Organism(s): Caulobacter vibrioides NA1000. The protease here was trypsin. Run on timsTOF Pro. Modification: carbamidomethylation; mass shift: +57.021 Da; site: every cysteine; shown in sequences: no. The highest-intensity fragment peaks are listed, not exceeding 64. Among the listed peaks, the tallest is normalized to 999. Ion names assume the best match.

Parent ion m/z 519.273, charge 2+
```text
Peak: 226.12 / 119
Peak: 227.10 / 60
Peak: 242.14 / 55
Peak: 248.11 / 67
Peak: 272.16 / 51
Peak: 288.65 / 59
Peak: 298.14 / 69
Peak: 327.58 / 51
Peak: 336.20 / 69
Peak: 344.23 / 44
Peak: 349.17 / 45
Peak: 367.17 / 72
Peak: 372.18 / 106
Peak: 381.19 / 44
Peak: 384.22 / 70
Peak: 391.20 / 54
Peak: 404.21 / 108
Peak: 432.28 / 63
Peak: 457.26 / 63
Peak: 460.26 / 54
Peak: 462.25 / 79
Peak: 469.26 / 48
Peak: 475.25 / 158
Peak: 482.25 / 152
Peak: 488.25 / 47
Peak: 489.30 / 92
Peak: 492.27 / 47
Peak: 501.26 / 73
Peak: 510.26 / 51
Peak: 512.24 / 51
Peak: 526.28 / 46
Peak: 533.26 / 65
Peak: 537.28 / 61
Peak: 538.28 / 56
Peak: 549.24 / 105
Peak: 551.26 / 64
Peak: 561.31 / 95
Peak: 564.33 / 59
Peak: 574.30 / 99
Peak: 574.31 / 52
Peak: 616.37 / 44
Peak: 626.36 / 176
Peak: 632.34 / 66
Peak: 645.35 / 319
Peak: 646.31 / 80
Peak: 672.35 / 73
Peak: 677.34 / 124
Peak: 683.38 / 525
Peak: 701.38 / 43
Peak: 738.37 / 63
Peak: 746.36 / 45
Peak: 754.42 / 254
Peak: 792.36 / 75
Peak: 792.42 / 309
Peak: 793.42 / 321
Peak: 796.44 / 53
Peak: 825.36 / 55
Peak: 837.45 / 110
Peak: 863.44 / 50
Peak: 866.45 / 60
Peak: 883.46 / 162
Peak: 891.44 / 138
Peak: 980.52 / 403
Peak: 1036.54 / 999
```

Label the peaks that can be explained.
| m/z | ion |
|---|---|
| 432.28 | y4 |
| 489.30 | y5 +G |
| 626.36 | y6 +H |
| 683.38 | y7 +G |
| 754.42 | y8 +A |
| 883.46 | y9 +E |
| 980.52 | y10 +P |
| 549.24 | b6 |
| 792.36 | b9 +GVS |
| 891.44 | b10 +V |
| 482.25 | y10-NH3++ |
| 863.44 | a10 |
| 510.26 | parent-H2O++ |
| 298.14 | int(PEA) |
| 381.19 | int(HGVS) |

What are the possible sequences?
GPEAGHGVSVK
Estimated confidence: confident, 99%
Alternative assignments: none in contention